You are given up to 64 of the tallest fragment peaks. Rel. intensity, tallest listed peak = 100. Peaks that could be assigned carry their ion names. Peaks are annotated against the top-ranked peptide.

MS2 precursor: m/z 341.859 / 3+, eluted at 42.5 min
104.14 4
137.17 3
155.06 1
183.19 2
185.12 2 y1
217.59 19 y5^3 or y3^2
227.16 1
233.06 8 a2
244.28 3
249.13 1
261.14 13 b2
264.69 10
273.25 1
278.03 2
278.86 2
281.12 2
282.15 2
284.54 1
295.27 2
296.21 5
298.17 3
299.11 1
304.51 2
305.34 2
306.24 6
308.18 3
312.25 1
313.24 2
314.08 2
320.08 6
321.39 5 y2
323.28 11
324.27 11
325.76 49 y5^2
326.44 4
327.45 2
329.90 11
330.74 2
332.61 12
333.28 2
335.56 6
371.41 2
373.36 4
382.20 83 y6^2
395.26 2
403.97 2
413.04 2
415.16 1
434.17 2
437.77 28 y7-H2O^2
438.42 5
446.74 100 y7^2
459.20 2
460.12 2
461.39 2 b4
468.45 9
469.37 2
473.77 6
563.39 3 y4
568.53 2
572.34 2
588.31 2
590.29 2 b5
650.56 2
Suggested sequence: MELSEIK[Label:13C(6)15N(2)]R[Label:13C(6)15N(4)] (0.99)
Protein match: Peptide chain release factor 2 (prfB, Q99VM1)
Taxon: Staphylococcus aureus

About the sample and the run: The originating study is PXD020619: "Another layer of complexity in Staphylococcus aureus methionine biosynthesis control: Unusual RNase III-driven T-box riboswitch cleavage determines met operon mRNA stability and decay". This sample is of Staphylococcus aureus subsp. aureus str. Newman origin. Proteins were subjected to digestion with trypsin. How were the ions fragmented? By CID. The fragment scans are low resolution (about ±0.5 m/z).